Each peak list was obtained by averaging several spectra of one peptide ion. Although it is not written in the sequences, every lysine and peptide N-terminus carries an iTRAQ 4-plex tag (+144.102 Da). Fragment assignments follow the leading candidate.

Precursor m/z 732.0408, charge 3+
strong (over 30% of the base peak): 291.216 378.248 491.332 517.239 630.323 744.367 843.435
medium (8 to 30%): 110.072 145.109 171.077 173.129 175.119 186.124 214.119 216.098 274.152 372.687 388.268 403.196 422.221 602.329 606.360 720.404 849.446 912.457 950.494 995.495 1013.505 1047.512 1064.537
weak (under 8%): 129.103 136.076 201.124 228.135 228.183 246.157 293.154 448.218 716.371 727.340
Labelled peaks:
| m/z | ion |
|---|---|
| 291.216 | y1+ +K |
| 378.248 | y2+ +S |
| 491.332 | y3+ +I |
| 606.360 | y4+ +D |
| 720.404 | y5+ +N |
| 849.446 | y6+ +E |
| 950.494 | y7+ +T |
| 1064.537 | y8+ +N |
| 274.152 | b1+ +E |
| 403.196 | b2+ +E |
| 517.239 | b3+ +N |
| 630.323 | b4+ +I |
| 744.367 | b5+ +N |
| 843.435 | b6+ +V |
| 1047.512 | y8-NH3+ |
| 727.340 | b5-NH3+ |
| 912.457 | b7-H2O+ |
| 1013.505 | b8-H2O+ |
| 246.157 | a1+ |
| 602.329 | a4+ |
| 716.371 | a5+ |
| 173.129 | internal TV-CO |
| 186.124 | internal NV-CO |
| 201.124 | internal TV |
| 214.119 | internal NV |
| 216.098 | internal NT |
| 228.135 | internal NI |
| 145.109 | cleaved tag |
Hits: {"EENINVSTVNTENDISK": "firm"}
Calculated mass: 2193.1005 Da; Bonds covered: 14 of 16; Order not fixed by the main ion series: S7-V9

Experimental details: The sample under study is from Plasmodium falciparum. Fragmentation used: HCD.